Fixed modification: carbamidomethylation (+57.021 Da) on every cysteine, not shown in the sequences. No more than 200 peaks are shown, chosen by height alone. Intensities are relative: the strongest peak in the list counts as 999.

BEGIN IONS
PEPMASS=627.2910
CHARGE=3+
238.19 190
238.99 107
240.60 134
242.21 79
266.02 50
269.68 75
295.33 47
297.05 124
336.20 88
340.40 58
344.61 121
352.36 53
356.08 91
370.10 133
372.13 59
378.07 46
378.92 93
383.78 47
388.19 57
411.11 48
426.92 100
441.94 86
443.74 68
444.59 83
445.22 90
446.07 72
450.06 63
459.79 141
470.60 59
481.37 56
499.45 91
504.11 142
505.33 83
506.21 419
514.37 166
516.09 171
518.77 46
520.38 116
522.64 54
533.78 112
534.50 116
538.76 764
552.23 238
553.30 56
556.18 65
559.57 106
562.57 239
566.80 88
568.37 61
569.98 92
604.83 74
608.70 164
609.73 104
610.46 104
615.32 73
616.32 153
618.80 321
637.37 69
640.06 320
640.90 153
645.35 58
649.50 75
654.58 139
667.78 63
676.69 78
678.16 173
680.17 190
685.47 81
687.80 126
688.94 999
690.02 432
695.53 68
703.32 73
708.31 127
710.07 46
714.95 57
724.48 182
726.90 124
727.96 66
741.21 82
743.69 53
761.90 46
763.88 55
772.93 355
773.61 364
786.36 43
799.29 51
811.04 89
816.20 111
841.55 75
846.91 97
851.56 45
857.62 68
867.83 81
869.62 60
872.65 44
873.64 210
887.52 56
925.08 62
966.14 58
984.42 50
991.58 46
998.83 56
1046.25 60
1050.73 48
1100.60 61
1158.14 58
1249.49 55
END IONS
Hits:
1. APS(+79.97)PAPSKPLS(+79.97)PSGDALK 0.80
2. APS(+79.97)PAPS(+79.97)KPLSPSGDALK 0.15
The site of the modification is ambiguous.
Peak annotations, assuming the first:
y13++: 688.94
y13+++: 459.79
y14++: 724.48
y15++: 772.93
b3+: 336.20
b5+: 504.11
b8+: 816.20
b16++: 811.04
b17++: 867.83
y2-H2O+: 242.21
y8-H3PO4++: 378.92
y16-H3PO4+++: 538.76
b3-H3PO4+: 238.19
b8-NH3+: 799.29
b16-H3PO4++: 761.90

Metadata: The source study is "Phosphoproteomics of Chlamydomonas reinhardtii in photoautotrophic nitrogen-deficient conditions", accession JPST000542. Sample conditions: organism: Chlamydomonas reinhardtii; material: cells; medium: photoautotrophic, nitrogen-deficient, air with 5% CO2. The proteins underwent trypsin digestion. These spectra were measured on LTQ Orbitrap. MS2 resolution: low (0.5 m/z tolerance).